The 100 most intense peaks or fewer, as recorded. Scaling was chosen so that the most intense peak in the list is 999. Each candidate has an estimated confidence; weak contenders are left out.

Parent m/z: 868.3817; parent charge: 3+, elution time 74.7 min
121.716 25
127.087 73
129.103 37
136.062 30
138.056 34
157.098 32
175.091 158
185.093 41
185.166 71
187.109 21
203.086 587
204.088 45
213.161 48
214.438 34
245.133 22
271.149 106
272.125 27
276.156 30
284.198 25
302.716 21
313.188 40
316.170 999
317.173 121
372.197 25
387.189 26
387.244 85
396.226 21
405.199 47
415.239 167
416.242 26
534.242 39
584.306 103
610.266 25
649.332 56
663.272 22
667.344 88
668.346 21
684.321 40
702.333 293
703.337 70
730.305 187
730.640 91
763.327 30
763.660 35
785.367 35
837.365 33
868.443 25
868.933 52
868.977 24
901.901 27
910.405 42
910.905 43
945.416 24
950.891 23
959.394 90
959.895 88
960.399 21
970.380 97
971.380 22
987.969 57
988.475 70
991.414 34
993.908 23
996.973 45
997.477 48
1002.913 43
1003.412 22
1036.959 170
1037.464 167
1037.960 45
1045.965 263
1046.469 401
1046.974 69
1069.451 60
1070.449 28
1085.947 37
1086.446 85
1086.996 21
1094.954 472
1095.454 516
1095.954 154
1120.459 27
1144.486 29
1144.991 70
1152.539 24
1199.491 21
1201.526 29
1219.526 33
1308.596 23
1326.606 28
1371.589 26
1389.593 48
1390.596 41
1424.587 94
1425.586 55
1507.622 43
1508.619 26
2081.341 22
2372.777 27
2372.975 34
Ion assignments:
129.103,y1-18
157.098,int. PS-28
175.091,a2
185.093,int. PS
185.166,int. IV-28
187.109,int. VS
203.086,b2
204.088,b2 isotope
213.161,int. IV
245.133,int. MI
272.125,int. PSS
276.156,y2
313.188,int. PSK
316.170,b3
317.173,b3 isotope
387.189,y3-18
387.244,a4
405.199,y3
415.239,b4
416.242,b4 isotope
534.242,y4
584.306,int. PSSPSK
684.321,y6-18
702.333,y6
703.337,y6 isotope
763.327,y20(3+)
763.660,y20(3+) isotope
785.367,y7-98
910.405,y16-98(2+)
910.905,y16-98(2+) isotope
950.891,y16-17(2+)
959.394,y16(2+)
959.895,y16(2+) isotope
960.399,y16(2+) 2nd isotope
970.380,y8
971.380,y8 isotope
991.414,b18-17(2+)
993.908,y17-18(2+)
1002.913,y17(2+)
1003.412,y17(2+) isotope
1045.965,y19-98(2+)
1046.469,y19-98(2+) isotope
1046.974,y19-98(2+) 2nd isotope
1069.451,y9
1070.449,y9 isotope
1085.947,y19-18(2+)
1086.446,y19-17(2+)
1094.954,y19(2+)
1095.454,y19(2+) isotope
1095.954,y19(2+) 2nd isotope
1144.486,y20(2+)
1144.991,y20(2+) isotope
1326.606,y12-98
1424.587,y12
1425.586,y12 isotope
1507.622,y13-98
1508.619,y13-98 isotope
Call: AMIVPSSPSKT[Phospho]PEEVST[Phospho]PAEEEK
Est. probability: 0.60
Alternatives: AMIVPSSPS[Phospho]KTPEEVST[Phospho]PAEEEK, 0.30; AMIVPSSPSKT[Phospho]PEEVS[Phospho]TPAEEEK, 0.05
The fragments leave the site open.
Species: Homo sapiens
Neutral mass: 2602.123 Da

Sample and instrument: Sample: Homo sapiens. Cryostat sections lysed in SDS/DTT, alkylated, ethanol precipitated; lysines chemically acetylated with NAS-d3 for global/acetylome, or Fe(III)-IMAC phosphopeptide enrichment; tryptic digestion; nanoLC C18 on Q Exactive HF-X, top20 or top15 DDA. Sample details: material: brain tissue, perirhinal cortex; clinical group: Alzheimer's disease (Braak stage III-IV); extract: Fe(III)-IMAC phosphopeptide enrichment. The sample was digested using trypsin. Fragmentation was done with HCD.